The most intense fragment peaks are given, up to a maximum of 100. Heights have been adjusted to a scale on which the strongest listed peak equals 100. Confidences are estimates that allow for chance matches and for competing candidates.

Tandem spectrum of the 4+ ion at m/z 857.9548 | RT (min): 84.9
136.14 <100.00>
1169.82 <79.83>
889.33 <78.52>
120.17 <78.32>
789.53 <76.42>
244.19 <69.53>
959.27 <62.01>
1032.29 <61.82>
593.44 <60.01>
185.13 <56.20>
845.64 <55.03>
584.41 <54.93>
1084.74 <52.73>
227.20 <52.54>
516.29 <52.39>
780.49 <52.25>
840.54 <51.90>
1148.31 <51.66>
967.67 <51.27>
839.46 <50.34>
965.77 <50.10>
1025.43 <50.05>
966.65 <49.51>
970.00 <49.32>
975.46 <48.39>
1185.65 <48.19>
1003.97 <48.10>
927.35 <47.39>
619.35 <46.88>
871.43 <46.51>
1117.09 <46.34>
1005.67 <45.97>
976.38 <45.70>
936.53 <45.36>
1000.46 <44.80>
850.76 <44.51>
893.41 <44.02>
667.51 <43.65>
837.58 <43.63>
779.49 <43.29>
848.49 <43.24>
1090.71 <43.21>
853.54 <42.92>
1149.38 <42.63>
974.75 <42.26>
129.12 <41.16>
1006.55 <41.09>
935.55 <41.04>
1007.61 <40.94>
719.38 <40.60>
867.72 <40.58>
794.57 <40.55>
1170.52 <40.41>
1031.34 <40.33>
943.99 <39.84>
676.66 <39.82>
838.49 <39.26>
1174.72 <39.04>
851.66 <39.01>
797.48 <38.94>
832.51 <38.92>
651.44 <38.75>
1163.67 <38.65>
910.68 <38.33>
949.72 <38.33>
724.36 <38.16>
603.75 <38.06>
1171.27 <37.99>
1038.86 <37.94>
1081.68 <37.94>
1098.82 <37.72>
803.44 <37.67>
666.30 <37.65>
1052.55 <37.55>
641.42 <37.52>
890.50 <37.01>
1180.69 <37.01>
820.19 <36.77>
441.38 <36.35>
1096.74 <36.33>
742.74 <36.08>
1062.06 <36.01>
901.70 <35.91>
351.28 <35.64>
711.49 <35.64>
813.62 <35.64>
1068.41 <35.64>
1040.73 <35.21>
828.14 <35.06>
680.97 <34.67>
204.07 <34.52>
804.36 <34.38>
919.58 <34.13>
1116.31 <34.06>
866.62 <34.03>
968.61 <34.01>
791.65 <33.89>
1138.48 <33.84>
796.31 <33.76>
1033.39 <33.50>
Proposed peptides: {"FVYQQIGLGPIEEDTILVIDPNNAAVLQSSGK": 0.90}
PTMs: none
Calculated mass: 3427.7875 Da
Mass error: +0.8 ppm
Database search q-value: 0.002
Source protein: Peptidyl-glycine alpha-amidating monooxygenase (PAM, P19021)
Residues: 544-575
Observed mass: 3427.790 Da
Marked peaks:
y2	204.07
y6	619.35
y8	789.53
y12	1185.65
y16 2+	813.62
y22 2+	1163.67
b5	666.30
b6	779.49
b17 2+	959.27
b21 2+	1171.27
imm. F	120.17
imm. Y	136.14

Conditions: Sample source (organism): Homo sapiens. The sample: material: cerebrospinal fluid; clinical group: preeclampsia. The proteins had been digested by trypsin. Acquisition was done on Orbitrap Fusion Lumos. Expect fragment mass errors of up to 0.5 m/z.